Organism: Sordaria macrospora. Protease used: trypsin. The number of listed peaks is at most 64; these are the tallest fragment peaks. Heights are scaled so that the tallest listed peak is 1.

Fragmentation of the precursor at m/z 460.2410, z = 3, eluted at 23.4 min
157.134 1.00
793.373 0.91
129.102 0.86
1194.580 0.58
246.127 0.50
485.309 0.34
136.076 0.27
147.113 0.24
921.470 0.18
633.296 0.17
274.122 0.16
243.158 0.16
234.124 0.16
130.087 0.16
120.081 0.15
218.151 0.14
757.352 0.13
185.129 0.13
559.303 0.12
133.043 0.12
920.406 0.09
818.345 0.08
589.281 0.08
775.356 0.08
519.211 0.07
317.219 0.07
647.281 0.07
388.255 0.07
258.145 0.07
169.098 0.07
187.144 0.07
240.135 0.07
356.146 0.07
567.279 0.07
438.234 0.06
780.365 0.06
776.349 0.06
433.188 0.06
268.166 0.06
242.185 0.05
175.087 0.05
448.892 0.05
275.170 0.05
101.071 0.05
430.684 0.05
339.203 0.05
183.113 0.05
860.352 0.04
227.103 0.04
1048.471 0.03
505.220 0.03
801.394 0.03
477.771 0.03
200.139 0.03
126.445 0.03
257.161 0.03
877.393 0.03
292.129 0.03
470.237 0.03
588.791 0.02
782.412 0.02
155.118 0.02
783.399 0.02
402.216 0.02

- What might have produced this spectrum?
  AIC(+57.02)LKPEEYQK
How sure: near certain

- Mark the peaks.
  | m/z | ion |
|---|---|
| 101.071 | immonium Q |
| 129.102 | y(1)-H2O |
| 130.087 | y(1)-NH3 |
| 133.043 | immonium C(cam) |
| 136.076 | immonium Y |
| 147.113 | y(1) |
| 157.134 | a(2) |
| 185.129 | b(2) |
| 227.103 | internal PE |
| 242.185 | internal LK |
| 246.127 | internal IC(+57.02)-CO |
| 257.161 | y(2)-H2O |
| 258.145 | y(2)-NH3 |
| 274.122 | internal IC(+57.02) |
| 275.170 | y(2) |
| 292.129 | internal YQ |
| 356.146 | internal PEE |
| 402.216 | internal C(+57.02)LK |
| 438.234 | y(3) |
| 519.211 | internal PEEY |
| 567.279 | y(4) |
| 588.791 | y(9)-H2O++ |
| 589.281 | y(9)-NH3++ |
| 775.356 | y(6)-H2O |
| 776.349 | y(6)-NH3 |
| 793.373 | y(6) |
| 921.470 | y(7) |
| 1194.580 | y(9) |

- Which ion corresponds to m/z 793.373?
  Peak m/z 793.373 -> y(6): the last 6 residues (PEEYQK), charge 1+.